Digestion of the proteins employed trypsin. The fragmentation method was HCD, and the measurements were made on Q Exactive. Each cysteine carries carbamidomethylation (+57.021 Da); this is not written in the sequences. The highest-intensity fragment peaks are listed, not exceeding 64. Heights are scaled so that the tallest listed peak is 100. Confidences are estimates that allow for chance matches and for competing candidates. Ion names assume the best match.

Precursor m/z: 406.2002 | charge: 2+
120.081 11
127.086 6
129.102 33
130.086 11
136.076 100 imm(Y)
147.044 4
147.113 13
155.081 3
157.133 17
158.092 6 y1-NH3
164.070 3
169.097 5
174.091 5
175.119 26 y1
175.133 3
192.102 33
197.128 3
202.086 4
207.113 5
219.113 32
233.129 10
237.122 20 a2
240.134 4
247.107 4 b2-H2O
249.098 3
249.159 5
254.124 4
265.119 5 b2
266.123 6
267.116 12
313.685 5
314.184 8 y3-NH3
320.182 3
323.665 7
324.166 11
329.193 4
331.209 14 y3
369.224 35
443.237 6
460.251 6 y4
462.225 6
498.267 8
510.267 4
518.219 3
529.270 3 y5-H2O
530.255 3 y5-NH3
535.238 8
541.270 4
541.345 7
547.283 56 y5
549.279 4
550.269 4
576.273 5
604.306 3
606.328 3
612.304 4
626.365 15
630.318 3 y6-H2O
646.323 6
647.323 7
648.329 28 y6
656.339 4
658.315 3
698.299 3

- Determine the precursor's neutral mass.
  810.386 Da, from (m/z − 1.00728) × 2.

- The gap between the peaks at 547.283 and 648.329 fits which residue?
  The peaks are 101.046 apart, matching threonine (T) with residue mass 101.048.

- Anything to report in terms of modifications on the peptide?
  Modifications to report: none.

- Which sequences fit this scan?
  - YTSEGVR: 0.99

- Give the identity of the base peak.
  The peak at m/z 136.076 is assigned to imm(Y), which represents the immonium ion of tyrosine.

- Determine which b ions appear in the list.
  b2.